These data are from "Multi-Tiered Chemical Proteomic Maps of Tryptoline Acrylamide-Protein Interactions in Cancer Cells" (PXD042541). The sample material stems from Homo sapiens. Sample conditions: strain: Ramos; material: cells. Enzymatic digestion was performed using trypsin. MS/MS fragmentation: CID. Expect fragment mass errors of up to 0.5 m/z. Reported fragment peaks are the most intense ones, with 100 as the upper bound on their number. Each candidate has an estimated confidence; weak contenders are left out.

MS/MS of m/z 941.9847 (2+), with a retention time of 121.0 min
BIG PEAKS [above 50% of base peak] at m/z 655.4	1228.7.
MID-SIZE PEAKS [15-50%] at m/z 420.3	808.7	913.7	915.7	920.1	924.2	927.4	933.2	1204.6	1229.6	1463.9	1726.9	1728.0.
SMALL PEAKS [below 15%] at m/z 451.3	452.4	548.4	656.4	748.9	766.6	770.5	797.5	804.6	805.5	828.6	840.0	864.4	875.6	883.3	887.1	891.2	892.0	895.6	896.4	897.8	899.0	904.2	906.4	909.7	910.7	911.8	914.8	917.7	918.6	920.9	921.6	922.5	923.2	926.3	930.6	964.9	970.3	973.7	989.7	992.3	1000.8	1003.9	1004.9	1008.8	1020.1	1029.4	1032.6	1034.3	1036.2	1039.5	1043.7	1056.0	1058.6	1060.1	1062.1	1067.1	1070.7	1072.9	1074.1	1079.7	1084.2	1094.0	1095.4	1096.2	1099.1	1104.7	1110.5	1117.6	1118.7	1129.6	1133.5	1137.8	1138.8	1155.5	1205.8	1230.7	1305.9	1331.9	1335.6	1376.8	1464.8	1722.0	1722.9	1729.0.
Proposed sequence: [+304.2071]-DSATSFSLDFGYLR
P(correct): 99%
PTMs: a TMTpro tag on the N-terminus; Molecular formula: C79[13C]7H128N18[15N]2O27; Calculated monoisotopic mass: 1881.9433 Da; Error: +6.1 ppm; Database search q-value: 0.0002; From protein: Single-stranded DNA cytosine deaminase (AICDA, Q9GZX7); Protein positions: 37-50; Species: Homo sapiens; Measured neutral mass: 1881.955 Da; Order not shown by the fragments: A3-T4, S7-L8, F10-G11, Y12-R14
Annotated peaks:
655.4 → y5
1228.7 → b9
1463.9 → y13
1204.6 → y10
420.3 → b1
913.7 → b6
1229.6 → b9 iso1
933.2 → precursor-H2O^2+
895.6 → b6-H2O
451.3 → y3
914.8 → b6 iso1
656.4 → y5 iso1
1376.8 → y12
1464.8 → y13 iso1
1117.6 → y9
766.6 → b5
1205.8 → y10 iso1
770.5 → y6
896.4 → b6-H2O iso1